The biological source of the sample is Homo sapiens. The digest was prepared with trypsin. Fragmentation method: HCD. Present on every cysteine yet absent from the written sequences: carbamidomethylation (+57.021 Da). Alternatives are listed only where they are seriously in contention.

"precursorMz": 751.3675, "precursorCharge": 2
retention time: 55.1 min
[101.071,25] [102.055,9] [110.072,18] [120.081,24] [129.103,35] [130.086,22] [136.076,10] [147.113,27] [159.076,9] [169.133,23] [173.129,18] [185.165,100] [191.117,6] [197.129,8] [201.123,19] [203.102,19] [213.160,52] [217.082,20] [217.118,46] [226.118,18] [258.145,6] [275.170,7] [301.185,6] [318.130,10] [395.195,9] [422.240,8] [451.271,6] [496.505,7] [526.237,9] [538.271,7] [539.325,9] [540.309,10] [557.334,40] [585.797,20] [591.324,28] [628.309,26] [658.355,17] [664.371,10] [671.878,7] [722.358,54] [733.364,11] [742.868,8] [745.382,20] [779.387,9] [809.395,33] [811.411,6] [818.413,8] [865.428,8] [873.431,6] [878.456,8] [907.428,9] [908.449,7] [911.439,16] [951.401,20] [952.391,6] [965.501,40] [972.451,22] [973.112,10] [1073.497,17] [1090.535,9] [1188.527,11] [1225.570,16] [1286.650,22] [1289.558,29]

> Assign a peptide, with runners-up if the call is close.
LVTDTYSPVMM[+15.9949]TK [probable, 90%] or LVTDTYSPVM[+15.9949]MTK [outside chance, 5%]

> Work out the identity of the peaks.
147.11	y1
395.20	y3
526.24	y4
722.36	y6
809.40	y7
972.45	y8
1073.50	y9
1188.53	y10
1289.56	y11
213.16	b2
129.10	y1-H2O
130.09	y1-NH3
658.36	y6-CH4SO
908.45	y8-CH4SO
1225.57	y11-CH4SO
185.17	a2
318.13	internal-TDT
136.08	immonium Y